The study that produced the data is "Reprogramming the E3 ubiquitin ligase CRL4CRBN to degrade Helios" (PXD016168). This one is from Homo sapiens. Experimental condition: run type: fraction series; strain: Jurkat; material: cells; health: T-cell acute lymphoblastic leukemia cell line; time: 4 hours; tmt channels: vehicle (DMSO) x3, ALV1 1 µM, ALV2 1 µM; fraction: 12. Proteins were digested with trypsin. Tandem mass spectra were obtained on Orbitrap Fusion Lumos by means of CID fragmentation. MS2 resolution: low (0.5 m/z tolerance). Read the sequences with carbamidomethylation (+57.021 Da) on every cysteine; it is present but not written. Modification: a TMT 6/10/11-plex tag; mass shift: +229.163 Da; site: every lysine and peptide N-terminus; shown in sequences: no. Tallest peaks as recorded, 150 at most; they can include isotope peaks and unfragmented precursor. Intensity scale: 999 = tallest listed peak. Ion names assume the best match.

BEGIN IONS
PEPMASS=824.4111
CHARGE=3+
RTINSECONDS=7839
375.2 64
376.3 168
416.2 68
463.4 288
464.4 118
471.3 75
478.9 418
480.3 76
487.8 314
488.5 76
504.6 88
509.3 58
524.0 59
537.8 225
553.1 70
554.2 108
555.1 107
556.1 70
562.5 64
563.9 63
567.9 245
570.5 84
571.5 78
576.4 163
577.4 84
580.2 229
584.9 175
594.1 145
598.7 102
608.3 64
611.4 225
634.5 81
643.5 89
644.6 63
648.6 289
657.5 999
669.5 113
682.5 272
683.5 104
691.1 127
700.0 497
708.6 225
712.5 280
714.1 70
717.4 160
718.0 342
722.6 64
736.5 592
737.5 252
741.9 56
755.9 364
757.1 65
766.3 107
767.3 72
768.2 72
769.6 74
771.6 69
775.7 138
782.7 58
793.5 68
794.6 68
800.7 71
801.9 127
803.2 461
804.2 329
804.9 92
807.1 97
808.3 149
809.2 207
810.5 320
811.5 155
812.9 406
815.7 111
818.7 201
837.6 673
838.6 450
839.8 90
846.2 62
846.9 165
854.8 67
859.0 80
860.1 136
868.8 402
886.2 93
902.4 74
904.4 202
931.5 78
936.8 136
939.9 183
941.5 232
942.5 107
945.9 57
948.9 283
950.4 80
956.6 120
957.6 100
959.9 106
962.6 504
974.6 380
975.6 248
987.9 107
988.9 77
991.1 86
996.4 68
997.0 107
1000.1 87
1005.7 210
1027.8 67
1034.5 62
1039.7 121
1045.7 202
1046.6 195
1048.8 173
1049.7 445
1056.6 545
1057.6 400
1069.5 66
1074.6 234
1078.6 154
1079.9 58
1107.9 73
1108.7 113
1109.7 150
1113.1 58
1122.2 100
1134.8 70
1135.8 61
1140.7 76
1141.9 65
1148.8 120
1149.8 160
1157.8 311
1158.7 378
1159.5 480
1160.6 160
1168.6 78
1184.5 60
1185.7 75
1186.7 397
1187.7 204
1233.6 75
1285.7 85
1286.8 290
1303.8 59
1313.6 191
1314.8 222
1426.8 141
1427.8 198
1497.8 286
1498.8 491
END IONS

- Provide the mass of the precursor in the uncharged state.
  By the relation M = (m/z − 1.00728) × 3, M is 2470.211 Da.

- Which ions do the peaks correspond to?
  376.3 → y1
463.4 → y2
464.4 → y2 isotope
480.3 → b2
487.8 → y6^2
576.4 → y3
611.4 → b3
657.5 → b9^2
682.5 → b4
683.5 → b4 isotope
708.6 → y10^2
736.5 → y4
737.5 → y4 isotope
766.3 → y11^2
793.5 → b5-17
810.5 → b5
811.5 → b5 isotope
837.6 → y5
838.6 → y5 isotope
868.8 → b13^2
941.5 → b6
942.5 → b6 isotope
956.6 → y6-18
974.6 → y6
975.6 → y6 isotope
1039.7 → b16-18^2
1045.7 → y7
1048.8 → b16^2
1056.6 → b7
1057.6 → b7 isotope
1140.7 → y8-18
1141.9 → y8-18 isotope
1158.7 → y8
1184.5 → b8
1313.6 → b9
1426.8 → b10
1497.8 → b11

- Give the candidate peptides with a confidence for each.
  SYMAQMDQELAHTCISK [almost certain]

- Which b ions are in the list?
  b2, b3, b4, b5, b6, b7, b8, b9, b10, b11, b13 and b16.

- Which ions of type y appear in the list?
  y1, y2, y3, y4, y5, y6, y7, y8, y10 and y11.

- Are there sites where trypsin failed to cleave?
  Missed sites: 0.

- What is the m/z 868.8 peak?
  The signal at m/z 868.8 corresponds to b13^2, namely the first 13 residues (SYMAQMDQELAHT), charge 2+.